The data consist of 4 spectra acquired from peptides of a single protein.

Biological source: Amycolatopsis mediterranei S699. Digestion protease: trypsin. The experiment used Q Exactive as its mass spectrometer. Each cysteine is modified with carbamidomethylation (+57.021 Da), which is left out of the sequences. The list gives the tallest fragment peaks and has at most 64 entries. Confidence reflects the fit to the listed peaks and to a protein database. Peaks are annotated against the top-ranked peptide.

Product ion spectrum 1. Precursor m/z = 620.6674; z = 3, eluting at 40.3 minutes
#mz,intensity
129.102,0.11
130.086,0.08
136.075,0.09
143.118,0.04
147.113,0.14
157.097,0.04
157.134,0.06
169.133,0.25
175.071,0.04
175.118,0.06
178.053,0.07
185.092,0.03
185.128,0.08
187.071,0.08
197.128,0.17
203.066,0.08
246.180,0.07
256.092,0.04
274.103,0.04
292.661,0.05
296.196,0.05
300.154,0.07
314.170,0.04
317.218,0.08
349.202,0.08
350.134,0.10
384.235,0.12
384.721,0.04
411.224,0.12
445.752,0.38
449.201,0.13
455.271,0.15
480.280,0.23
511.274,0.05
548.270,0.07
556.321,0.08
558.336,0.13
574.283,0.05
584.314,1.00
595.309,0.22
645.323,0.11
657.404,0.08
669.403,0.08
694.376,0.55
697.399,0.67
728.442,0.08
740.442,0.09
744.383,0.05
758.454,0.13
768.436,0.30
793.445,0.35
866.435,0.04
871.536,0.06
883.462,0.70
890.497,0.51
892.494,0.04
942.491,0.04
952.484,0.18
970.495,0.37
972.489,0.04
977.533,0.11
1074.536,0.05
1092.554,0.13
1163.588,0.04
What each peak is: 147.113 (y1), 246.180 (y2), 317.218 (y3), 480.280 (y4), 595.309 (y5), 694.376 (y6), 793.445 (y7), 890.497 (y8), 445.752 (y8 2+), 977.533 (y9), 1092.554 (y10), 1163.588 (y11), 384.235 (b3), 455.271 (b4), 584.314 (b5), 292.661 (b5 2+), 697.399 (b6), 349.202 (b6 2+), 768.436 (b7), 384.721 (b7 2+), 883.462 (b8), 970.495 (b9), 129.102 (y1-H2O), 130.086 (y1-NH3), 1074.536 (y10-H2O), 866.435 (b8-NH3), 952.484 (b9-H2O), 556.321 (a5), 669.403 (a6), 740.442 (a7), 157.097 (int(SP-CO)), 157.134 (int(LA-CO)), 169.133 (int(PV-CO)), 175.071 (int(DS-CO)), 185.092 (int(SP)), 185.128 (int(LA)), 187.071 (int(AD)), 197.128 (int(PV)), 203.066 (int(DS)), 256.092 (int(ADS-H2O)), 274.103 (int(ADS)), 296.196 (int(PVV)), 300.154 (int(LAD)), 314.170 (int(AEL)), 350.134 (int(DYA)), 411.224 (int(PVVD)), 449.201 (int(VDYA)), 574.283 (int(PVVDY)), 645.323 (int(PVVDYA)), 136.075 (Imm-Y)
Ranking: {"RVQAELADSPVVDYAVK": "99%"}

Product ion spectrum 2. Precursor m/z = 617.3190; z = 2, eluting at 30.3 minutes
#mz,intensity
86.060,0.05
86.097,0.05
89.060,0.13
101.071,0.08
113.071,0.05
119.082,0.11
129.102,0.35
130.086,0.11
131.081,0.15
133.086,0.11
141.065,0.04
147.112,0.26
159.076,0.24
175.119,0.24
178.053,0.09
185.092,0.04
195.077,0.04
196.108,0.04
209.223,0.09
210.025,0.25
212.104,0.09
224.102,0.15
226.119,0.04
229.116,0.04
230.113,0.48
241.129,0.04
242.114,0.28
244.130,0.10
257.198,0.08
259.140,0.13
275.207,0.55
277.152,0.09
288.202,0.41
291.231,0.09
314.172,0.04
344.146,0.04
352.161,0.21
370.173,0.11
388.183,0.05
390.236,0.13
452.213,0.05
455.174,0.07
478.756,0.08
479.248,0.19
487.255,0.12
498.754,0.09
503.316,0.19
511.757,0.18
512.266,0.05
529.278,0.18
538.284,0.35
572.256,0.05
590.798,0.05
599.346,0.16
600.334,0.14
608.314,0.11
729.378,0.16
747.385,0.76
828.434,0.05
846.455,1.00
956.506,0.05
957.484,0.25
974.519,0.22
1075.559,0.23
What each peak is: 147.112 (y1), 275.207 (y2), 390.236 (y3), 503.316 (y4), 747.385 (y6), 846.455 (y7), 974.519 (y8), 1075.559 (y9), 538.284 (y9 2+), 159.076 (b2), 388.183 (b4), 487.255 (b5), 129.102 (y1-H2O), 130.086 (y1-NH3), 257.198 (y2-H2O), 600.334 (y5-H2O), 729.378 (y6-H2O), 828.434 (y7-H2O), 956.506 (y8-H2O), 957.484 (y8-NH3), 478.756 (y8-H2O 2+), 479.248 (y8-NH3 2+), 529.278 (y9-H2O 2+), 141.065 (b2-H2O), 242.114 (b3-H2O), 370.173 (b4-H2O), 131.081 (a2), 608.314 (prec-H2O 2+), 212.104 (int(TQ-H2O)), 229.116 (int(VE)), 230.113 (int(TQ)), 244.130 (int(DK)), 344.146 (int(VED)), 86.097 (Imm-L/I), 101.071 (Imm-Q)
Ranking: {"GTTQVEDLDKK": "99%"}

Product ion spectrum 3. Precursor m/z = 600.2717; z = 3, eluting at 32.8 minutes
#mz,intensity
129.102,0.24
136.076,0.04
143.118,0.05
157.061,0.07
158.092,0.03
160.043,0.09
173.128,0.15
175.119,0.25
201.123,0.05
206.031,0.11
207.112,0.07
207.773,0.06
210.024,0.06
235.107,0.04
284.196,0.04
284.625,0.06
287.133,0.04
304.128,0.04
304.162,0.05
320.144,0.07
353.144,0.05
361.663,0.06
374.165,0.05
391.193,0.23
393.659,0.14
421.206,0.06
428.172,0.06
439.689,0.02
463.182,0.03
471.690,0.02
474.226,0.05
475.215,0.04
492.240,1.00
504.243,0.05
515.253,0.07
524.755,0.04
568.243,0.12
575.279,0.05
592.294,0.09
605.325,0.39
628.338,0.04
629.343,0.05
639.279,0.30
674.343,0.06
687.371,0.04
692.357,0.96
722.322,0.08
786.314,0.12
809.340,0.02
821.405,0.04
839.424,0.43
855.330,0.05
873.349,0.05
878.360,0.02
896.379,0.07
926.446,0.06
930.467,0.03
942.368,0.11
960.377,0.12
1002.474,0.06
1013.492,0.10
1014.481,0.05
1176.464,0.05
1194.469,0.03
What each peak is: 175.119 (y1), 304.162 (y2), 391.193 (y3), 492.240 (y4), 605.325 (y5), 692.357 (y6), 839.424 (y7), 926.446 (y8), 1013.492 (y9), 421.206 (b3), 568.243 (b4), 284.625 (b4 2+), 639.279 (b5), 320.144 (b5 2+), 786.314 (b6), 393.659 (b6 2+), 873.349 (b7), 960.377 (b8), 1194.469 (b10), 158.092 (y1-NH3), 287.133 (y2-NH3), 374.165 (y3-NH3), 474.226 (y4-H2O), 475.215 (y4-NH3), 674.343 (y6-H2O), 821.405 (y7-H2O), 504.243 (b4-CH4SO), 575.279 (b5-CH4SO), 722.322 (b6-CH4SO), 855.330 (b7-H2O), 428.172 (b7-H2O 2+), 896.379 (b8-CH4SO), 942.368 (b8-H2O), 471.690 (b8-H2O 2+), 1176.464 (b10-H2O), 173.128 (int(SI-CO)), 201.123 (int(SI)), 207.112 (int(SF-CO)), 235.107 (int(SF)), 136.076 (Imm-Y)
Ranking: {"KYEM[+15.9949]AM[+15.9949]SSFSITSER": "99%"}

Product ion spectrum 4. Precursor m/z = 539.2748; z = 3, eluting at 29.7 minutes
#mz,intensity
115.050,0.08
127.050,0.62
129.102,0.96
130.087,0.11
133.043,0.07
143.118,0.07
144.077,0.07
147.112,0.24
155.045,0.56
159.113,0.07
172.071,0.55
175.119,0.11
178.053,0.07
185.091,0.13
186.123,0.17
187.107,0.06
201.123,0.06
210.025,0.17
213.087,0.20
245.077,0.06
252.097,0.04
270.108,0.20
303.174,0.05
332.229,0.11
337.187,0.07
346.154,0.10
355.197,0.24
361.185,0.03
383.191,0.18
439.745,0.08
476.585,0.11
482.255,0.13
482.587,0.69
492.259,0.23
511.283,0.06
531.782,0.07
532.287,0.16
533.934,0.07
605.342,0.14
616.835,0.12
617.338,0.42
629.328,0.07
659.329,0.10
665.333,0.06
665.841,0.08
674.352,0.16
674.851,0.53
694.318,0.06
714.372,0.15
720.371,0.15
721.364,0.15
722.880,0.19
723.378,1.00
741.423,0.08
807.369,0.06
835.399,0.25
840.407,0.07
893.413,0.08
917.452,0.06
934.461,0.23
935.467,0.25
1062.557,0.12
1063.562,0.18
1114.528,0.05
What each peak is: 147.112 (y1), 332.229 (y3), 492.259 (y4), 605.342 (y5), 303.174 (y5 2+), 720.371 (y6), 835.399 (y7), 934.461 (y8), 1062.557 (y9), 531.782 (y9 2+), 616.835 (y11 2+), 674.352 (y12 2+), 722.880 (y13 2+), 482.255 (y13 3+), 172.071 (b2), 129.102 (y1-H2O), 130.087 (y1-NH3), 665.841 (y12-NH3 2+), 714.372 (y13-NH3 2+), 155.045 (b2-NH3), 252.097 (b3-NH3), 665.333 (b7-NH3), 144.077 (a2), 270.108 (int(PDG)), 346.154 (int(CGK)), 383.191 (int(PDGI)), 511.283 (int(PDGIK)), 133.043 (Imm-C(cam)), 935.467 (y8 isotope)
Ranking: {"GNPDGIKVDDLCGKK": "99%"}

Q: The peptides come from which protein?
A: ABC transporter substrate-binding protein (RAM_47230, A0A9R0P7T3).

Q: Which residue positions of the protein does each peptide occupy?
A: KYEMAMSSFSITSER (117-131), GNPDGIKVDDLCGKK (152-166), GTTQVEDLDKK (172-182), RVQAELADSPVVDYAVK (213-229).

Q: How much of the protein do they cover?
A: They cover 58 of 299 residues (19%).